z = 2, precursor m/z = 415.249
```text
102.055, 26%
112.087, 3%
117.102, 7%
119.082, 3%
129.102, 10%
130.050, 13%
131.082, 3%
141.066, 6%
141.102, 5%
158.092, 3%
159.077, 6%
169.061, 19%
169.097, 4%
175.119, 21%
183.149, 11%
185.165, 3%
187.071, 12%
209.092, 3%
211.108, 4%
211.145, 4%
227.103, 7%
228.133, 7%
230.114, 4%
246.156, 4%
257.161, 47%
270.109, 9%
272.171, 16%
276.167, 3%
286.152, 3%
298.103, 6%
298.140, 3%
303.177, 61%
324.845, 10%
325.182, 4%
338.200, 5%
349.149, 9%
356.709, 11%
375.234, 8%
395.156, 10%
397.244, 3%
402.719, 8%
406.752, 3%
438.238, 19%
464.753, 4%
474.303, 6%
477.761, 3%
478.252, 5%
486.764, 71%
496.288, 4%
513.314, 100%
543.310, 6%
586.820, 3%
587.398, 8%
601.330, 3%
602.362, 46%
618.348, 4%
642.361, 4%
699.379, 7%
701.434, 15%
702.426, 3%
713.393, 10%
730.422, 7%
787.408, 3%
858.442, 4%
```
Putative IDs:
1. VQGGIVTR [secure]
Modified residues: none
Calculated mass: 828.4818 Da
From protein: Phenylalanine--tRNA ligase beta subunit (pheT, B2UP38)
Residues: 272-279
Species: Akkermansia muciniphila
Explained peaks:
y1: 175.119
y2: 276.167
y3: 375.234
y6: 602.362
y7: 730.422
b2: 228.133
y1-NH3: 158.092
y7-NH3: 713.393
y7-H2O²⁺: 356.709
b2-NH3: 211.108
b5-NH3: 438.238
a3: 257.161
immonium R-NH3: 112.087
Likely interfering peptide: EGEPLGAR, charge 2, m/z 414.71; its peaks: b2 187.071, y2 246.156, y3 303.177, y5 513.314, y6 642.361, y7 699.379

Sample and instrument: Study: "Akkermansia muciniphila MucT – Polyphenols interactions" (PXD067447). The sample material stems from Akkermansia muciniphila ATCC BAA-835. The sample: strain: MucT (ATCC BAA-835); material: cells; medium: basal medium; treatment: vehicle control; time: 12 h. Proteolysis was carried out with trypsin. The peptide ions were fragmented by HCD; the mass spectrometer was Orbitrap Exploris 480.